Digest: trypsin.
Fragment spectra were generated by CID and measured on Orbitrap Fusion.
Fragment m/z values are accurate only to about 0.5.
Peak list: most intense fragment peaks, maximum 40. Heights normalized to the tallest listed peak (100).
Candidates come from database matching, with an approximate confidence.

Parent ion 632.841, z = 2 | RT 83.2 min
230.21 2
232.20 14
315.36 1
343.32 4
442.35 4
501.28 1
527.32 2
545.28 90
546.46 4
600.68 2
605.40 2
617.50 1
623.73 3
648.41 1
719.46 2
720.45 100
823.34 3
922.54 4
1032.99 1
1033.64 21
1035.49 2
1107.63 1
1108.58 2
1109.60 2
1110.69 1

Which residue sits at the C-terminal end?
Arginine (R).

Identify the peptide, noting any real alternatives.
{"(tmt)-LVYDPTDGR": 0.99}

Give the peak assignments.
y(2) 232.20 | y(5) 545.28 | y(7) 823.34 | y(8) 922.54 | b(1) 343.32 | b(2) 442.35 | b(3) 605.40 | b(4) 720.45 | b(7) 1033.64 | y(5)-18 527.32 | precursor-18^2 623.73 | y(5)+i 546.46

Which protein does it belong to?
Coenzyme A disulfide reductase (PAPYR_10563, A0ABQ8U5N0), residues 441 to 449.